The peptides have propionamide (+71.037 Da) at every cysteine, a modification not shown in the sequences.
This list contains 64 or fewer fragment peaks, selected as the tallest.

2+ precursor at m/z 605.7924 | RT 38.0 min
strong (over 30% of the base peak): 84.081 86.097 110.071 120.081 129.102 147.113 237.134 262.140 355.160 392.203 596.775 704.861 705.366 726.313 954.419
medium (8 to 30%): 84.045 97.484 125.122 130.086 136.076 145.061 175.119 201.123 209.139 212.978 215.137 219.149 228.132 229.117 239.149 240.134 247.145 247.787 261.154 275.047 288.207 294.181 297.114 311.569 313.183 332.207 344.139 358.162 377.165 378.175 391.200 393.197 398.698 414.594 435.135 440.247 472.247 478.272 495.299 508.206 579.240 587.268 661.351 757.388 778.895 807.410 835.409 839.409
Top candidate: QKDIFAMDDK [0.99]
Chemical formula: C52H83N13O18S; Calculated mass: 1209.5700 Da; Precursor error: +0.2 ppm; Intensity explained: 47%; Bonds covered: 8 of 9; Observed mass: 1209.570 Da; Stretches of unproven order: Q1-K2
Fragment ions: 147.113 is y1, 262.140 is y2, 377.165 is y3, 508.206 is y4, 579.240 is y5, 726.313 is y6, 839.409 is y7, 954.419 is y8, 129.102 is y1-H2O, 130.086 is y1-NH3, 239.149 is b2-H2O, 240.134 is b2-NH3, 355.160 is b3-NH3, 596.775 is precursor-H2O 2+, 84.045 is imm Q-NH3, 84.081 is imm K-NH3, 86.097 is imm L/I, 120.081 is imm F

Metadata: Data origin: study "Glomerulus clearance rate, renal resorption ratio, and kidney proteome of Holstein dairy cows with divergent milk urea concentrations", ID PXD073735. Sampled organism(s): Bos taurus. The enzyme used for digestion was trypsin. What were the spectra measured on? Q Exactive HF.